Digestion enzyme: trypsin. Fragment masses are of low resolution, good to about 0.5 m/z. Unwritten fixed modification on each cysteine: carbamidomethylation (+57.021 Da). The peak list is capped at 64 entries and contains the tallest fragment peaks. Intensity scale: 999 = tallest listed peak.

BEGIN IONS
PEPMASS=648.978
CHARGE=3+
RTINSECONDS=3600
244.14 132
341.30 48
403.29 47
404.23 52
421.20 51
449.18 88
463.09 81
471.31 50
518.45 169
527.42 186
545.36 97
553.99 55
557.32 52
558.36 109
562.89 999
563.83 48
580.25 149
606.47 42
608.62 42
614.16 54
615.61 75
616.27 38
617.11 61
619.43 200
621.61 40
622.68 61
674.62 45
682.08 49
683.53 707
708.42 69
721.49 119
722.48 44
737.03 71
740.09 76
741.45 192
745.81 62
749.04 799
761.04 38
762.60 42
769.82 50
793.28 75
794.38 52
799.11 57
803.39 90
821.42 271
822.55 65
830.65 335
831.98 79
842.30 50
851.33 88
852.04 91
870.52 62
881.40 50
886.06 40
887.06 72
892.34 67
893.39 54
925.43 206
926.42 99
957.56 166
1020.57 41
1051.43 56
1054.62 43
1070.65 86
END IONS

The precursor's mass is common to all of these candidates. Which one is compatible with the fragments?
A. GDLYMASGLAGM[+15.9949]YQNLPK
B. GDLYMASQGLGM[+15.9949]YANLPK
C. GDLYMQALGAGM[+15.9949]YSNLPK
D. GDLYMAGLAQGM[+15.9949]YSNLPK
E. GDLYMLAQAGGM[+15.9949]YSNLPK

GDLYMAGLAQGM[+15.9949]YSNLPK, choice D. Ion matches (b and y): 9 for A, 9 for B, 17 for C, 19 for D and 15 for E.

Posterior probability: 99%
Labelled peaks: 562.89 is y10++, 749.04 is y14++, 683.53 is y13++, 830.65 is y15++, 821.42 is b8, 925.43 is y8, 619.43 is y11++, 527.42 is y9++, 518.45 is y9-H2O++, 580.25 is b5, 244.14 is y2, 721.49 is y6, 558.36 is y5, 926.42 is y8 isotope, 803.39 is b8-H2O, 449.18 is b4, 851.33 is b16++ or y7-NH3, 887.06 is y16++, 708.42 is b7, 892.34 is b9, 822.55 is b8 isotope, 421.20 is a4, 471.31 is y4, 722.48 is y6 isotope, 1020.57 is b10